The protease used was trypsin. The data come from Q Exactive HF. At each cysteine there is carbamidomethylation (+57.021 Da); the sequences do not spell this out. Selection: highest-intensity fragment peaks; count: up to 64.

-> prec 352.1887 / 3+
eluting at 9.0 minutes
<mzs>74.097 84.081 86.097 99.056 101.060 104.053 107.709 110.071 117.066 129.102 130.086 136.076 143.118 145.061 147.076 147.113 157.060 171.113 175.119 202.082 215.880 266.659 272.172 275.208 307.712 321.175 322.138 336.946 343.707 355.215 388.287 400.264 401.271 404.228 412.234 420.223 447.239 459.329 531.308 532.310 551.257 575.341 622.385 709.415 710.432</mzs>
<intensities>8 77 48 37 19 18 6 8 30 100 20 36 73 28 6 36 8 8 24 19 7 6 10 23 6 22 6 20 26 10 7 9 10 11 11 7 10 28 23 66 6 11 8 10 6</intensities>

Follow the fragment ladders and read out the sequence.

Taking the precursor at m/z 352.1887 with its charge of 3+, we get a neutral mass of 1053.544 Da.

y ions read from the C-terminal end; the starting point is water plus a proton (19.018):
y1 147.113: +128.095 = K
y2 275.208: +128.095 = K
y3 388.287: +113.079 = L/I
y4 459.329: +71.042 = A
y5 622.385: +163.056 = Y
y6 709.415: +87.030 = S
Subtract the last y ion from the whole peptide (MH+): 345.14 = a gap, left open

That gives (345.14 Da)SYALKK; these steps do not settle the rest. I and L are not distinguished.

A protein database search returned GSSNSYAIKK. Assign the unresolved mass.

- GSSN: calculated 345.128, observed 345.14
The peptide's calculated mass is 1053.545 Da.

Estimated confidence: 0.99
Identified fragments: 129.102 y(1)-18 | 84.081 Imm-K-17 | 86.097 Imm-L/I | 147.113 y(1) | 136.076 Imm-Y | 117.066 a(2) | 459.329 y(4) | 145.061 b(2) | 275.208 y(2) | 130.086 y(1)-17 | 412.234 y(7)^2 | 447.239 y(8)-17^2 | 355.215 y(6)^2 | 709.415 y(6) | 622.385 y(5) | 388.287 y(3) | 322.138 SYA internal